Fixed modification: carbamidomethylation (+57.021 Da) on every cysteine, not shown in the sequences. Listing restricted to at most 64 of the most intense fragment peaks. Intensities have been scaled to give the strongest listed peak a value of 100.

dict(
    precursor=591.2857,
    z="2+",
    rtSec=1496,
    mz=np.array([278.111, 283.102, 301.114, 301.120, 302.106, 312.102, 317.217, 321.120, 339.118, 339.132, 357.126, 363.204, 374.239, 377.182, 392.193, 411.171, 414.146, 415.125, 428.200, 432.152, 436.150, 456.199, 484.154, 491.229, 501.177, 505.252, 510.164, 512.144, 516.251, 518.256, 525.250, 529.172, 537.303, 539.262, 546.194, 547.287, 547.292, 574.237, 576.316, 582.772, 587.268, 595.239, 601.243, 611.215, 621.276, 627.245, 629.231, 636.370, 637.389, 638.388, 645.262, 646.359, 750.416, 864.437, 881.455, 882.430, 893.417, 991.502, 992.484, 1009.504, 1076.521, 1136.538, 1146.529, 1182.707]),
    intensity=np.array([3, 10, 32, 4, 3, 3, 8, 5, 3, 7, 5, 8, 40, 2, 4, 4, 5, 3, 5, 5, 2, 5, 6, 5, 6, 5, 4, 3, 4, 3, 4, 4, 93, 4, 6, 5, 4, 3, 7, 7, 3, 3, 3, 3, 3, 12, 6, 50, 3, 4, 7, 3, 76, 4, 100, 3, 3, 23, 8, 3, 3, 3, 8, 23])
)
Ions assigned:
YGG internal: 278.111
b3-H2O: 283.102
b3: 301.114
y3: 317.217
y4: 374.239
NVY internal: 377.182
b4-H2O: 414.146
b4-NH3: 415.125
b4: 432.152
y9++: 505.252
y10-NH3++: 525.250
b5-NH3: 529.172
y5: 537.303
b5: 546.194
precursor-NH3++: 582.772
b6-H2O: 627.245
y6: 636.370
b6: 645.262
y7: 750.416
y8-NH3: 864.437
y8: 881.455
y9-NH3: 992.484
y9: 1009.504
Interpretation: DGQMNVYGGIK
Estimated confidence: 99%
Lower-ranked matches: none close
Mods: none; Matched intensity: 70%

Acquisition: The analysed material came from Brucella abortus. Conditions of this sample: material: cell lysate; extract: Strep-tag affinity pull-down of MpcA (MagStrep XT beads). Digestion enzyme: trypsin. Mass spectrometer: timsTOF Pro.